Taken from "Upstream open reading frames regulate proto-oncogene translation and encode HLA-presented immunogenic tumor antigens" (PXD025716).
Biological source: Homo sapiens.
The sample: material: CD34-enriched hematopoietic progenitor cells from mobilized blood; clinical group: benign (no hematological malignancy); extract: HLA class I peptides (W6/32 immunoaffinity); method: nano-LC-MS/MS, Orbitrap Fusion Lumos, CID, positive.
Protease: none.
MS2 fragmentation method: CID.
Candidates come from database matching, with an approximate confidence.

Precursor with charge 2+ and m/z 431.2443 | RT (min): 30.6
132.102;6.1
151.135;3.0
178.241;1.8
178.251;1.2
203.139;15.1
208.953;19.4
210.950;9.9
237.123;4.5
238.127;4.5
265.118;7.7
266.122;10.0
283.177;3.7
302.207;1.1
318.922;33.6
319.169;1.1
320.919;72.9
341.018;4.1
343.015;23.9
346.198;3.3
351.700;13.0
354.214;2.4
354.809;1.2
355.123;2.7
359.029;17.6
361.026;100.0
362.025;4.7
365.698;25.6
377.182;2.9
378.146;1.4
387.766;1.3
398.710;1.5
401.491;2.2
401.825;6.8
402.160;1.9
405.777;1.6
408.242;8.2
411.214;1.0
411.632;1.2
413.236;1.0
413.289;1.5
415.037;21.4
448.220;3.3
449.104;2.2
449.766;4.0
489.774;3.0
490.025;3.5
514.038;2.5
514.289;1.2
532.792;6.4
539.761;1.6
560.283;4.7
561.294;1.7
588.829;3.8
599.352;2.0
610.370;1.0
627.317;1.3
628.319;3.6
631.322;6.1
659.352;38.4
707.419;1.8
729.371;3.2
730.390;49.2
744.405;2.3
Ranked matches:
1. GPKGGYVAL	99%
Elemental formula: C40H64N10O11 | Monoisotopic mass: 860.4756 Da | Precursor error: -1.8 ppm | Backbone bonds with an ion: 4 of 8 | Neutral mass: 860.474 Da | Residues the ladder does not order: G1-K3, G4-Y6
Matched peaks: 132.102 is y(1), 203.139 is y(2), 283.177 is b(3), 302.207 is y(3), 365.698 is b(8) 2+, 377.182 is internal GGYV, 560.283 is b(6), 659.352 is b(7), 730.390 is b(8)